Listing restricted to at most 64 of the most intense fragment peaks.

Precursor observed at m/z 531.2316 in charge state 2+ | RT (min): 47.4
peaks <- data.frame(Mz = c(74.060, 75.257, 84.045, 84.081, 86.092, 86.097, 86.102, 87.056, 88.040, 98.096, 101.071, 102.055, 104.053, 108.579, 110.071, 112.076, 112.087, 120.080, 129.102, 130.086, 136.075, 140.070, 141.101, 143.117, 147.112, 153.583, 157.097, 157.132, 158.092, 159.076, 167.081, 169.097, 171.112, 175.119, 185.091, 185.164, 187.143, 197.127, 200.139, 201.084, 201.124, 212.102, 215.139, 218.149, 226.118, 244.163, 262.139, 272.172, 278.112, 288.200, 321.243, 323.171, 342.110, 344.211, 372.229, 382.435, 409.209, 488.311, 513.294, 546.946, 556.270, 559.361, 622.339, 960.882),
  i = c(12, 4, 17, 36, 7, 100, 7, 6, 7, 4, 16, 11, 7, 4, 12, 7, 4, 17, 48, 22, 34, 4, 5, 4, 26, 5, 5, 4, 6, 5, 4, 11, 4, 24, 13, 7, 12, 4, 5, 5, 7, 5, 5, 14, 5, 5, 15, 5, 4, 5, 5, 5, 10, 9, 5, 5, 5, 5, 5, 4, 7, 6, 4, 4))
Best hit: ETM(+15.99)QFFDK
Match confidence: 99%
Chemical formula: C47H68N10O16S
Calculated mass: 1060.4535 Da
Precursor mass error: -4.6 ppm
Matched intensity: 36%
Backbone bonds with an ion: 4 of 7
Protein: Glutaredoxin (grxD, A0A0K2GHQ0)
Location: 36-43
Protein's organism: Nitrospira moscoviensis
Observed mass: 1060.449 Da
Residues the ladder does not order: E1-Q4
Fragment ions:
- y1, 147.112
- y2, 262.139
- y3, 409.209
- y4, 556.270
- y1-18, 129.102
- y1-17, 130.086
- a1, 102.055
- imm(T), 74.060
- imm(E-18), 84.045
- imm(K-17), 84.081
- imm(D), 88.040
- imm(Q), 101.071
- imm(M), 104.053
- imm(F), 120.080

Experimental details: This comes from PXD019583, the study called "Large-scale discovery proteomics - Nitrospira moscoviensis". Taxonomy: Nitrospira moscoviensis. Sample conditions: run type: fraction series; strain: M-1; genome: NZ_CP011801.1; material: cells; medium: NOB mineral salts medium with nitrite; setting: membrane bioreactor, steady state; extract: soluble protein fraction, high pH reversed-phase fractionated; fraction: high pH fraction 3. Protein digestion was performed with trypsin. The instrument in this experiment was Q Exactive.